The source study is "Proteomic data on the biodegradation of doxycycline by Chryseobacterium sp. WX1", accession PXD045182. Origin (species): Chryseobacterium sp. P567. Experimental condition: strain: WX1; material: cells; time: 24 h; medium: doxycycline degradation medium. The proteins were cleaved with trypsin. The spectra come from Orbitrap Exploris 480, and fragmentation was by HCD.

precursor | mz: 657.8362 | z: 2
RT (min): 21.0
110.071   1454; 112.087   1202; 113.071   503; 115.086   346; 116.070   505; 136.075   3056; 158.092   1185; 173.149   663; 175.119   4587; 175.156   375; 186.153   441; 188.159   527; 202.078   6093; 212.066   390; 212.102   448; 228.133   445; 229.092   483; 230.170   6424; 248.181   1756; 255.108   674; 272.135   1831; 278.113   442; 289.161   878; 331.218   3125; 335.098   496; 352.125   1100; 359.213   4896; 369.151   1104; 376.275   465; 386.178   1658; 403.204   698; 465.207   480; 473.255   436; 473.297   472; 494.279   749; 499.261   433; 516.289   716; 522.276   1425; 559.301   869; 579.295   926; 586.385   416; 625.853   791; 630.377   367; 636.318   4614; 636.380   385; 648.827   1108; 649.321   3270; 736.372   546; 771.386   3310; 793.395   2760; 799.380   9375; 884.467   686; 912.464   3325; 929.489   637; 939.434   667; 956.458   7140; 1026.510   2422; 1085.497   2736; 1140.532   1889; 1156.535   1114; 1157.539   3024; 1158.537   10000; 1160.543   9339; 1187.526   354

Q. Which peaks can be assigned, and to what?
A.
ion	m/z
b5	799.380
y8	956.458
whole tag	230.170
b1	359.213
b4	636.318
y1	175.119
b6	912.464
a5	771.386
parent-NH3 2+	649.321
a1	331.218
imm. Y	136.075
y7	793.395
b7	1026.510
y2-NH3	272.135
y3-NH3	386.178
b2	522.276
imm. R-NH3	112.087
y1-NH3	158.092
parent-H2O 2+	648.827
b3	579.295
y2	289.161
a2	494.279
y4	516.289
y3	403.204
a6	884.467
y8-NH3	939.434
y6	736.372
NN internal	229.092
LN internal	228.133
YGG internal	278.113
y4-NH3	499.261

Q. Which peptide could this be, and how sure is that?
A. (+229.16)-EYGGYLNNR (prob. 99%)

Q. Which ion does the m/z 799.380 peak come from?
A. m/z 799.380 represents b5, namely the first 5 residues (EYGGY), charge 1+.

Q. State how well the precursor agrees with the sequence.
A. Compared with the calculated m/z (657.8356), the error amounts to +0.9 ppm.

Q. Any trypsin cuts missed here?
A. There are none.